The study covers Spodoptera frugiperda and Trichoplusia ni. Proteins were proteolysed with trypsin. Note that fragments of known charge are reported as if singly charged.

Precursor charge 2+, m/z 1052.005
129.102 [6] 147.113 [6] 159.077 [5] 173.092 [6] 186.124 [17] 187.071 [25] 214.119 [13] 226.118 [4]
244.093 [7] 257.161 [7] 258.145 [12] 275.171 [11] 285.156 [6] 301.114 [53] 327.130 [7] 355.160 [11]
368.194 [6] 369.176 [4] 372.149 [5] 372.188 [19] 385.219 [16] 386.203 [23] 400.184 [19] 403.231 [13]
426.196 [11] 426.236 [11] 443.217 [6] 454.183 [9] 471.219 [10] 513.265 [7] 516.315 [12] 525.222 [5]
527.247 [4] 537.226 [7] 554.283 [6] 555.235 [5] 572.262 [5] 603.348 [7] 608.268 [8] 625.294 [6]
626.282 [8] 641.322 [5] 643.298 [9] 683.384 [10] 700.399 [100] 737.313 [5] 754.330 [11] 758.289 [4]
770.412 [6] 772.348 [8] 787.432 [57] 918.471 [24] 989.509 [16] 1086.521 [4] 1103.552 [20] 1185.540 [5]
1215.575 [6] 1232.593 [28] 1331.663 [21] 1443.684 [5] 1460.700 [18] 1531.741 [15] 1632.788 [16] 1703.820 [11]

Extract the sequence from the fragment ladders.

The precursor m/z of 1052.005 at charge 2+ translates to a neutral mass of 2101.995 Da.

y ladder from the C-terminus, baseline water + proton = 19.018:
y1 147.113: +128.095 = K
y2 275.171: +128.058 = Q
y3 403.231: +128.060 = Q
y4 516.315: +113.084 = L/I
y5 603.348: +87.033 = S
y6 700.399: +97.051 = P
y7 787.432: +87.033 = S
y8 918.471: +131.039 = M
y9 989.509: +71.038 = A
y10 1103.552: +114.043 = N
y11 1232.593: +129.041 = E
y12 1331.663: +99.070 = V
y13 1460.700: +129.037 = E
y14 1531.741: +71.041 = A
y15 1632.788: +101.047 = T
y16 1703.820: +71.032 = A
What remains between the final y ion and the whole peptide (MH+)? 399.18 = a stretch that the mass alone does not identify

Series: b; read from: N-terminus; start: a proton (1.007):
b(n) 187.071: +186.064 = perhaps W, or A + D, or E + G (order unknown)
b(n) 301.114: +114.043 = N
b(n) 400.184: +99.070 = V
b(n) 471.219: +71.035 = A
b(n) 772.348: +301.129 = a stretch that the mass alone does not identify
b(n) 1185.540: +413.192 = a stretch that the mass alone does not identify

That gives <186.064>NVATAEVENAMSPSLQQK; these steps do not settle the rest. L stands for leucine or isoleucine, which have the same mass.

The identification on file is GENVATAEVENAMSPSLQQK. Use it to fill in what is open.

- GE: calculated 186.064, observed 186.064
Its calculated mass is 2101.995 Da, and the precursor gives 2101.995.

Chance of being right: 99%
Labelled peaks:
| m/z | ion |
|---|---|
| 700.399 | y6 |
| 787.432 | y7 |
| 301.114 | b3 |
| 1232.593 | y11 |
| 187.071 | b2 |
| 918.471 | y8 |
| 386.203 | y3-NH3 |
| 1331.663 | y12 |
| 1103.552 | y10 |
| 372.188 | a4 |
| 400.184 | b4 |
| 1460.700 | y13 |
| 186.124 | NV-CO internal |
| 989.509 | y9 |
| 1632.788 | y15 |
| 385.219 | y3-H2O |
| 1531.741 | y14 |
| 403.231 | y3 |
| 214.119 | NV internal |
| 258.145 | y2-NH3 |
| 516.315 | y4 |
| 426.236 | PSLQ internal |
| 1703.820 | y16 |
| 275.171 | y2 |
| 754.330 | b8-H2O |
| 471.219 | b5 |
| 772.348 | b8 |
| 626.282 | b7-NH3 |
| 257.161 | y2-H2O |
| 244.093 | EN internal |
| 603.348 | y5 |
| 147.113 | y1 |
| 625.294 | b7-H2O |
| 285.156 | NVA internal |
| 129.102 | y1-H2O |
| 1215.575 | y11-NH3 |
| 173.092 | AT internal |
| 770.412 | y7-NH3 |
| 159.077 | a2 |
| 1443.684 | y13-NH3 |
| 555.235 | b6-NH3 |
| 1185.540 | b12 |
| 1086.521 | y10-NH3 |